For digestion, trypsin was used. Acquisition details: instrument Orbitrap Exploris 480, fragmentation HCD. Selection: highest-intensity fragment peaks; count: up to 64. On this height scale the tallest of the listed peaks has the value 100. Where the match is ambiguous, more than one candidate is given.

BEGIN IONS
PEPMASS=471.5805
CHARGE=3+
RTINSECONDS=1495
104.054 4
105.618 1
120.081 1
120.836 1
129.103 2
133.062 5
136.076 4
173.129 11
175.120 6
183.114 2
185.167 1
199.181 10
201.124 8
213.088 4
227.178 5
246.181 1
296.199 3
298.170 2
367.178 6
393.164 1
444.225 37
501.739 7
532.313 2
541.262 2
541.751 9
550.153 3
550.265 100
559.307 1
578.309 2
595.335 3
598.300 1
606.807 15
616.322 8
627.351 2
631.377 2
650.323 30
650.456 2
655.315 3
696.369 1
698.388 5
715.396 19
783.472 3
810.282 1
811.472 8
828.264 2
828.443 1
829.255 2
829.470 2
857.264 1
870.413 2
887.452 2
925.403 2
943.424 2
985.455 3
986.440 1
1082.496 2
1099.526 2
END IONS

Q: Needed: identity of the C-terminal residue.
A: That is arginine (R).

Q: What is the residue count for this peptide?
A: It contains 11 residues.

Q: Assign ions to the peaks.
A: 175.12 y1 +R, 595.34 y4 +YTR, 298.17 y4^2, 444.23 y6^2 +YE, 501.74 y7^2 +D, 1099.53 y8 +P, 550.27 y8^2, 367.18 y8^3, 606.81 y9^2 +I, 650.32 y10^2 +S, 201.12 b2 +LS, 578.31 y4-NH3, 870.41 y6-NH3, 541.26 y8-H2O^2, 541.75 y8-NH3^2, 183.11 b2-H2O, 296.20 b3-H2O, 173.13 a2, 213.09 int(PD), 136.08 Imm-Y

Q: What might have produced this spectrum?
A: {"LSIPDYEYTRR": "high"}